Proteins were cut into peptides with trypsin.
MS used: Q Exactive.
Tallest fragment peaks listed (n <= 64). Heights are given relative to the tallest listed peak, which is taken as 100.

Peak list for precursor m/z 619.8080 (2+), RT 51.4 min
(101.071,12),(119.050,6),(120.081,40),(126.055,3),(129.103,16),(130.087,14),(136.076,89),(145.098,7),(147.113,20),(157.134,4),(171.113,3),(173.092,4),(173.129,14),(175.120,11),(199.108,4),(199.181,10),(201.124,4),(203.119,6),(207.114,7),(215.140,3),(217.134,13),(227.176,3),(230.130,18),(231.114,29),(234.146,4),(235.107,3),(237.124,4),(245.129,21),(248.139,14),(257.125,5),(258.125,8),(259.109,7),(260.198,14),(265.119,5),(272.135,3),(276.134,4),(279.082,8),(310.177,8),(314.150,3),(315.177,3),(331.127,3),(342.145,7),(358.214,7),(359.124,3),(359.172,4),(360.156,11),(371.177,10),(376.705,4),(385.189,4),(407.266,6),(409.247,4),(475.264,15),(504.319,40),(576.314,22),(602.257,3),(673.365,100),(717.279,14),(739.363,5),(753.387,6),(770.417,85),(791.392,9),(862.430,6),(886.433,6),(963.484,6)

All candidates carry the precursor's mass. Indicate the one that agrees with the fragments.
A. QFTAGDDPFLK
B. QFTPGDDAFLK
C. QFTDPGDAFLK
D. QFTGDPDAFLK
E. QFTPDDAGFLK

The answer is QFTAGDDPFLK, option A.

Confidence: 0.99
Ions assigned: 101.071 = a1 | 120.081 = imm F | 129.103 = y1-H2O | 130.087 = y1-NH3 | 147.113 = y1 | 248.139 = a2 | 258.125 = b2-H2O | 259.109 = b2-NH3 | 260.198 = y2 | 276.134 = b2 | 310.177 = y5++ | 358.214 = internal-PFL | 359.172 = b3-H2O | 360.156 = b3-NH3 | 407.266 = y3 | 504.319 = y4 | 602.257 = b6-H2O | 717.279 = b7-H2O | 791.392 = y7 | 862.430 = y8 | 963.484 = y9